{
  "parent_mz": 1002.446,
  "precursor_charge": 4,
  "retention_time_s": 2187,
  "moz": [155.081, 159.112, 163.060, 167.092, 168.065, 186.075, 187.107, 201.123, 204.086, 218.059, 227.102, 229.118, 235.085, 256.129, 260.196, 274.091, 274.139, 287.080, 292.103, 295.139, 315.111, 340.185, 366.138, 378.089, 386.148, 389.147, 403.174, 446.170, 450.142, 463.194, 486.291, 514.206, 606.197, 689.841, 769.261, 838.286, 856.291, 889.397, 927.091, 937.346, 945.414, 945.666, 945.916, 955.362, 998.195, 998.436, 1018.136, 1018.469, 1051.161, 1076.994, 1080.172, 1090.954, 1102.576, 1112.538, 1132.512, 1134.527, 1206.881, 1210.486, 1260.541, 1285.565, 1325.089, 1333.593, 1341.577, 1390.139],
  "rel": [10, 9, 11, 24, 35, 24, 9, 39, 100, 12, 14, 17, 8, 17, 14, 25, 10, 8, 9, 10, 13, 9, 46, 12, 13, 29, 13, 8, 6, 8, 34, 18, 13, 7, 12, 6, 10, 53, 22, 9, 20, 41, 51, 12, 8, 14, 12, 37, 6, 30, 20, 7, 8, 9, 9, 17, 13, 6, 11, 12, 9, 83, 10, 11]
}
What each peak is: 260.196 y2+; 486.291 y4+; 1076.994 y18++; 1333.593 y23++; 889.397 y23+++; 1390.139 y24++; 927.091 y24+++; 1018.136 y27+++; 1051.161 y28+++; 1080.172 y29+++; 1134.527 y30+++; 1206.881 y32+++; 945.414 y33++++; 229.118 b2+; 389.147 b3+; 446.170 b4+; 606.197 b5+; 769.261 b6+; 856.291 b7+; 955.362 b8+; 1341.577 b12+; 1132.512 y19-NH3++; 1325.089 y23-NH3++; 838.286 b7-H2O+; 937.346 b8-H2O+; 1210.486 b11-H2O+; 201.123 a2+; 998.195 prec-NH3++++; 155.081 internal PG; 159.112 internal SV-CO; 187.107 internal SV; 218.059 internal C[+57.0215]G; 227.102 internal PE; 256.129 internal SVS-H2O; 274.139 internal SVS; 315.111 internal PGC[+57.0215]; 340.185 internal PEL; 378.089 internal C[+57.0215]GC[+57.0215]; 386.148 internal PGC[+57.0215]A; 514.206 internal PGC[+57.0215]AQ; 945.666 y33++++ iso1; 945.916 y33++++ iso2; 1018.469 y27+++ iso1
ID: DLC[+57.0215]GC[+57.0215]YSVSSVLPGC[+57.0215]AQPWNHGETFTC[+57.0215]TAAH[+57.0215]PELK - outside chance; alternatively DLC[+57.0215]GC[+57.0215]YSVSSVLPGC[+57.0215]AQPWNH[+57.0215]GETFTC[+57.0215]TAAHPELK - outside chance; alternatively DLC[+57.0215]GC[+57.0215]YSVSSVLPGC[+57.0215]AQPWNHGE[+57.0215]TFTC[+57.0215]TAAHPELK - outside chance
Measured neutral mass: 4005.755 Da

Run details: Proteolysis was carried out with trypsin. How were the ions fragmented? By HCD.